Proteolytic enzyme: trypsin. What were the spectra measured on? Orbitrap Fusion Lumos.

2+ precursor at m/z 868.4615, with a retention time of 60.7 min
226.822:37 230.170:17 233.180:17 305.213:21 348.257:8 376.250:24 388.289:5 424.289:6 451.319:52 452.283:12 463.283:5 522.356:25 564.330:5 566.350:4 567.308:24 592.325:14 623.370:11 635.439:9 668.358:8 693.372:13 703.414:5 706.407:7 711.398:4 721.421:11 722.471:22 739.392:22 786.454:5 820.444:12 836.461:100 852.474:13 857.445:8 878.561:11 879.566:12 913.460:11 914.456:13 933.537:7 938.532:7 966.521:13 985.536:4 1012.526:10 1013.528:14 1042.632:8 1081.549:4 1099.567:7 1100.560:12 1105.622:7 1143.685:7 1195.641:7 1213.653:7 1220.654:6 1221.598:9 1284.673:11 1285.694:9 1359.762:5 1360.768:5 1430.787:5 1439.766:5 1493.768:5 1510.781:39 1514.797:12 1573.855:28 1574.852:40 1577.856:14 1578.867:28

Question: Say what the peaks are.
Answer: {"precursor-CH4SO++": 836.461, "y(1)": 451.319, "b(2)": 567.308, "b(4)": 739.392, "tag ion": 305.213, "b(6)": 966.521, "b(5)": 852.474, "y(5)-CH4SO": 820.444, "b(1)": 452.283, "y(3)": 623.370, "b(9)-CH4SO": 1221.598, "b(3)": 668.358, "y(6)-CH4SO": 933.537, "y(4)-CH4SO": 706.407, "a(6)": 938.532, "y(8)-CH4SO": 1105.622, "a(1)": 424.289, "y(2)": 566.350, "a(4)": 711.398}

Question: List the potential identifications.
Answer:
1. (tmtpro)-FDTALNM(ox)GDK(tmtpro) - 99%
Probable second peptide in the scan: (tmtpro)-ASETYGVSLAK(tmtpro)/2 at m/z 867.50, with b(2) 463.283, y(2) 522.356, b(3) 592.325, y(3) 635.439, b(4) 693.372, y(4) 722.471, y(6) 878.561, b(6) 913.460, b(7) 1012.526